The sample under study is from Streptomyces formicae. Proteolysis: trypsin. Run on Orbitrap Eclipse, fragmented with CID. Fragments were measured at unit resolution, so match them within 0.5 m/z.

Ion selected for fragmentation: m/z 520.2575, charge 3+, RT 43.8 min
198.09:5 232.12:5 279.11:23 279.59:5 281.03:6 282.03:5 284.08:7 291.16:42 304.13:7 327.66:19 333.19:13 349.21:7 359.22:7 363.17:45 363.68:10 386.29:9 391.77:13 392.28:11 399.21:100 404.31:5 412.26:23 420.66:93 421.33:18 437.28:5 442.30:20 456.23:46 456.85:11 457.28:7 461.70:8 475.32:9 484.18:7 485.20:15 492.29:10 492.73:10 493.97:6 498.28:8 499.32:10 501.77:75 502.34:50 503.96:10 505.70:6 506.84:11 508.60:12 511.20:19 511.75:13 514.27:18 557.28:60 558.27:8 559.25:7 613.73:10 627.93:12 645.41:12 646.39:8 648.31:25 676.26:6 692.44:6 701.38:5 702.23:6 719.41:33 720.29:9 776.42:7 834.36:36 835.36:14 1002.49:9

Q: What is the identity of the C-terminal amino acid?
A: Arginine (R).

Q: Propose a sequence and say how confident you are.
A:
  (tmtpro)-HDPADAEWTGR | 99%

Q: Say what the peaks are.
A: 232.12 y(2); 279.11 b(2)(2+); 327.66 b(3)(2+); 333.19 y(3); 363.17 b(4)(2+); 420.66 b(5)(2+); 442.30 b(1); 456.23 b(6)(2+); 492.73 y(9)-H2O(2+); 501.77 y(9)(2+); 511.75 b(7)-H2O(2+); 514.27 prec-H2O(3+); 557.28 b(2); 558.27 b(2) 13C; 613.73 b(8)(2+); 648.31 y(5); 701.38 y(6)-H2O; 719.41 y(6); 720.29 y(6) 13C; 834.36 y(7); 835.36 y(7) 13C; 1002.49 y(9)

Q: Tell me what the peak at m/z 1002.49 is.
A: Assignment for m/z 1002.49: y(9), i.e. the last 9 residues (PADAEWTGR), charge 1+.

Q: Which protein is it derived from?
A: Transketolase (KY5_1859, A0A291Q5W8), residues 59 to 69.

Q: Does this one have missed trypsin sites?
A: Zero.